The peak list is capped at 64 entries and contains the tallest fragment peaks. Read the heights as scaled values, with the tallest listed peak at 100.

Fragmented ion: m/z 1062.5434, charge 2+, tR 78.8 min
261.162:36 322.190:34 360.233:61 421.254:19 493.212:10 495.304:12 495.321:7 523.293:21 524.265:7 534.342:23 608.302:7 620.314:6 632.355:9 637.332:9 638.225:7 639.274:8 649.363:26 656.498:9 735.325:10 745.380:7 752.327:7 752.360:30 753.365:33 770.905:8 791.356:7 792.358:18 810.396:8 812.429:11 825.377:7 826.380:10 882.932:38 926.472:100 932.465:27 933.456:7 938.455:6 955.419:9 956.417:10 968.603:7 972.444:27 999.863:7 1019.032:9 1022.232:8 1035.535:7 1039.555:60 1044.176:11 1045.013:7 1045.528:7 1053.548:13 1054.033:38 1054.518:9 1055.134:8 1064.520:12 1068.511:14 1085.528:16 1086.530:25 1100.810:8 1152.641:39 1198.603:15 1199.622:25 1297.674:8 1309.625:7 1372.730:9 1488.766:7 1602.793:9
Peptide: LFVYNDGYLLNYDLVFR (prob. 0.99)
Molecular formula: C103H146N22O27; Calculated monoisotopic mass: 2123.0728 Da; Error: -0.2 ppm; Share of listed intensity explained: 68%; Bond coverage: 13 of 16; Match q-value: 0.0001; Source protein: Olfactomedin 4 (OLFM4, F1MVJ8); Taxon: Bos taurus; Measured neutral mass: 2123.072 Da
Peak labels:
261.162 36 b2
322.190 34 y2
360.233 61 b3
421.254 19 y3
493.212 10 none
495.304 12 none
495.321 7 none
523.293 21 b4
524.265 7 none
534.342 23 y4
608.302 7 none
620.314 6 b5-NH3
632.355 9 none
637.332 9 b5
638.225 7 none
639.274 8 none
649.363 26 y5
656.498 9 none
735.325 10 b6-NH3
745.380 7 none
752.327 7 none
752.360 30 b6
753.365 33 none
770.905 8 none
791.356 7 none
792.358 18 b7-NH3
810.396 8 none
812.429 11 y6
825.377 7 none
826.380 10 none
882.932 38 y14^2+
926.472 100 y7
932.465 27 y15^2+
933.456 7 none
938.455 6 none
955.419 9 b8-NH3
956.417 10 b8-NH3 13C
968.603 7 none
972.444 27 b8
999.863 7 none
1019.032 9 none
1022.232 8 none
1035.535 7 none
1039.555 60 y8
1044.176 11 none
1045.013 7 none
1045.528 7 none
1053.548 13 prec-H2O^2+
1054.033 38 prec-NH3^2+
1054.518 9 none
1055.134 8 none
1064.520 12 none
1068.511 14 b9-NH3
1085.528 16 b9
1086.530 25 none
1100.810 8 none
1152.641 39 y9
1198.603 15 b10
1199.622 25 none
1297.674 8 y10-H2O
1309.625 7 none
1372.730 9 y11
1488.766 7 none
1602.793 9 none

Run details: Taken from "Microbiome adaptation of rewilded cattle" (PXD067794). Organism(s): Bos taurus. Experimental condition: material: feces; setting: rewilded free-ranging herd, forest and coastal foraging; extract: microbial cell protein, in-gel tryptic digest. Protein cleavage by trypsin. Source instrument: timsTOF Pro.